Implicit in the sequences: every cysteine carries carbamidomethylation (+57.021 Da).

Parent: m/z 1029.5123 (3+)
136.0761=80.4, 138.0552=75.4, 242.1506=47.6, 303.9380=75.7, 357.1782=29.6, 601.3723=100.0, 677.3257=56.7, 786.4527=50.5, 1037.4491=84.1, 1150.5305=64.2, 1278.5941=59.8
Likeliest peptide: RIYEDSDSALQLQDFYQEVANPLLMK, 0.60
Precursor neutral mass: 3085.515 Da
Annotated peaks:
136.0761=80.4 = immonium Y, 138.0552=75.4 = unknown, 242.1506=47.6 = internal LQ, 303.9380=75.7 = unknown, 357.1782=29.6 = internal LQD, 601.3723=100.0 = y5, 677.3257=56.7 = b5, 786.4527=50.5 = y7, 1037.4491=84.1 = b9, 1150.5305=64.2 = b10, 1278.5941=59.8 = b11

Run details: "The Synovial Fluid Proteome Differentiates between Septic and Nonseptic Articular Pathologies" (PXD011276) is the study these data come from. The sample originates from Equus caballus. Recorded for this sample: material: synovial fluid; health: osteochondrosis; extract: ProteoMiner low-abundance protein enrichment, on-bead tryptic digest. The sample was digested using trypsin. The instrument used was Q Exactive.